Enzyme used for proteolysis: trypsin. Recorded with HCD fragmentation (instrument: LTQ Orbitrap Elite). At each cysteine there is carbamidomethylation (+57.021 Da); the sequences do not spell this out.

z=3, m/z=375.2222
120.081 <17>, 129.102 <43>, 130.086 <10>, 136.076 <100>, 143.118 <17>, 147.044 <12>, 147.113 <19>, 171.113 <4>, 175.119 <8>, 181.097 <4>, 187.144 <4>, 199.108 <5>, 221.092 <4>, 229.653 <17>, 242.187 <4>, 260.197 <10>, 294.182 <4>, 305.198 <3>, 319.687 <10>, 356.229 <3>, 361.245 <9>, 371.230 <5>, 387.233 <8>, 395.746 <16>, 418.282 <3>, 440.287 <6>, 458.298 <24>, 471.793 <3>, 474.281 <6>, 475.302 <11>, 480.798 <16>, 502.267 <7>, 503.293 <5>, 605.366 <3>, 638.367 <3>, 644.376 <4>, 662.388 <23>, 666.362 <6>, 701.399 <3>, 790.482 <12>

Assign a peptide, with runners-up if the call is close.
YGIKGFPTIK
How sure: 99%

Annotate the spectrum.
mz,ion
120.081,immonium F
129.102,y1-H2O
130.086,y1-NH3
136.076,immonium Y
143.118,int(GI-CO)
147.113,y1
171.113,int(GI)
181.097,int(PT-H2O)
199.108,int(PT)
221.092,b2
229.653,y4 2+
242.187,y2-H2O
260.197,y2
294.182,y5-H2O 2+
356.229,int(GIKG)
361.245,y3
387.233,y7-NH3 2+
395.746,y7 2+
440.287,y4-H2O
458.298,y4
471.793,y9-H2O 2+
480.798,y9 2+
502.267,b5-NH3
605.366,y5
638.367,a6
644.376,y6-H2O
662.388,y6
666.362,b6
790.482,y7